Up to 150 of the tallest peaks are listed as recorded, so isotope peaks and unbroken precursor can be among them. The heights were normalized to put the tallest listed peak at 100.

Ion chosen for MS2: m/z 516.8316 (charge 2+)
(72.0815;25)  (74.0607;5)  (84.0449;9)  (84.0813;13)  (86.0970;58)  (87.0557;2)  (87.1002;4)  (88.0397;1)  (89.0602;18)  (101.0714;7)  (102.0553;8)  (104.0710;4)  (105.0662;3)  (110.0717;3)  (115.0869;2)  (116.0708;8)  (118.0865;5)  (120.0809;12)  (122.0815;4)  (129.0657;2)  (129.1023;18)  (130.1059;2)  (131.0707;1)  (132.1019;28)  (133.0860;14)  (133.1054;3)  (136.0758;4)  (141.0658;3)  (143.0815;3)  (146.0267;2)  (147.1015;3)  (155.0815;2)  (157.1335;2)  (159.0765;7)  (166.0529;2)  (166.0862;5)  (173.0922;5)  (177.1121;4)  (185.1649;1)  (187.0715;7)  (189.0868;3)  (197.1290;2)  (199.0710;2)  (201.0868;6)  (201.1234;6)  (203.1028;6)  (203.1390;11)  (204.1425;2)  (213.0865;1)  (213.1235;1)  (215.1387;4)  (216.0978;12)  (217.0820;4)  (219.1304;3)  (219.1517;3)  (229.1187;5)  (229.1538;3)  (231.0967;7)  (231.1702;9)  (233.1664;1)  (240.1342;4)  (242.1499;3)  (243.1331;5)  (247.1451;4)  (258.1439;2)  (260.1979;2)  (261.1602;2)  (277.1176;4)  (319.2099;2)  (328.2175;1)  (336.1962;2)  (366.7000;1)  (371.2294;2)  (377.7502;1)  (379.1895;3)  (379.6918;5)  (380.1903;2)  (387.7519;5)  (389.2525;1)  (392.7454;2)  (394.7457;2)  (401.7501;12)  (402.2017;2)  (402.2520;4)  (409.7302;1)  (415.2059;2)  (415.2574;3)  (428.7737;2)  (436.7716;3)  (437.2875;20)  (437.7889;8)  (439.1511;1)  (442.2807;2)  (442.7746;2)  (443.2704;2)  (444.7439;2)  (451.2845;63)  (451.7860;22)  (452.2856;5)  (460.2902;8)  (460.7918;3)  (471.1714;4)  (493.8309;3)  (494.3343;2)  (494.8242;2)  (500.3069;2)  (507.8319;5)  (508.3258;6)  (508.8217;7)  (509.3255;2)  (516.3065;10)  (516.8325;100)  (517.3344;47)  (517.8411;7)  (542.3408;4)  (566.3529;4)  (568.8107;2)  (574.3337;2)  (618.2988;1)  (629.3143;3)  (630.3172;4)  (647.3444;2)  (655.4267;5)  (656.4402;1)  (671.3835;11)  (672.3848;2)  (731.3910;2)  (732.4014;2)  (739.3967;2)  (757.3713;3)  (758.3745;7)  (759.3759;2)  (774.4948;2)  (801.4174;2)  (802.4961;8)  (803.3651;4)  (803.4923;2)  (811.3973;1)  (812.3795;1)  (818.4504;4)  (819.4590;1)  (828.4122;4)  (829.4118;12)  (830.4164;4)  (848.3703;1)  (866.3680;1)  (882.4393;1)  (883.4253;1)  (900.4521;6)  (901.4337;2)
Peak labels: y1 (132.1019), y2 (231.1702), b4 (542.3408), b5 (655.4267), b5 2+ (328.2175), b6 (802.4961), b6 2+ (401.7501), b7 2+ (451.2845), b5-H2O 2+ (319.2099), b6-H2O 2+ (392.7454), b7-H2O 2+ (442.2807), b7-NH3 2+ (442.7746), a6 (774.4948), precursor-H2O 2+ (507.8319), precursor 2+ (516.8325), internal KLF (389.2525), immonium V (72.0815), immonium E-H2O (84.0449), immonium K-NH3 (84.0813), immonium L/I (86.0970), immonium E (102.0553), immonium F (120.0809), immonium L/I isotope (87.1002), y1 isotope (133.1054), b6 2+ isotope (402.2520), b7 2+ isotope (451.7860), b7 2+ 2nd isotope (452.2856), precursor 2+ isotope (517.3344), precursor 2+ 2nd isotope (517.8411), b6 isotope (803.4923)
Match: REKKLFVI
Assignment confidence: 0.80
Other contenders: none

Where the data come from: Sample species: Homo sapiens. The peptides were measured without protease digestion. Acquisition: HCD on Q Exactive.